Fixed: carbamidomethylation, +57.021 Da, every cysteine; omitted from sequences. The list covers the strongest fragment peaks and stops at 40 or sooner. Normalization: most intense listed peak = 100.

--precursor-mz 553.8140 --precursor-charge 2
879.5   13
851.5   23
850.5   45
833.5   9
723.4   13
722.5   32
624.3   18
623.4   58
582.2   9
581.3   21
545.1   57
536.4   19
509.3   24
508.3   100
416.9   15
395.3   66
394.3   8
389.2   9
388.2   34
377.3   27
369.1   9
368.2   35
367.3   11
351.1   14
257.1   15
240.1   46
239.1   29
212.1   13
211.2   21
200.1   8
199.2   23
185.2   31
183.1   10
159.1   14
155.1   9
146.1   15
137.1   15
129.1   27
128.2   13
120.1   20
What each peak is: {"y1": 185.2, "b2-H2O": 239.1, "b2-NH3": 240.1, "b2": 257.1, "b3-H2O": 367.3, "b3-NH3": 368.2, "b3-NH3 13C": 369.1, "y3-H2O": 377.3, "y3": 395.3, "y7-H2O++": 416.9, "y4": 508.3, "y4 13C": 509.3, "precursor-H2O++": 545.1, "b5-H2O": 581.3, "b5-H2O 13C": 582.2, "y5": 623.4, "y5 13C": 624.3, "y6": 722.5, "y6 13C": 723.4, "y7-NH3": 833.5, "y7": 850.5, "y7 13C": 851.5}
Interpretation: QQQVDIPLR[+10.0083]
Estimated probability: 99%
Theoretical neutral mass: 1105.6119 Da
Mass error: +1.4 ppm
Backbone bonds with an ion: 6 of 8
From protein: Insulin-like growth factor 2 mRNA-binding protein 1 (IGF2BP1, Q9NZI8)
Location: 191-199
Taxon: Homo sapiens
Neutral mass: 1105.613 Da
Stretches of unproven order: P7-L8

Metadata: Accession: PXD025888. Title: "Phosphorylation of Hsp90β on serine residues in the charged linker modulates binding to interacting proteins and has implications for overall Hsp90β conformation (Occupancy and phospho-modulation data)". Biological source: Homo sapiens. The instrument used was Orbitrap Fusion. Fragments were measured at unit resolution, so match them within 0.5 m/z.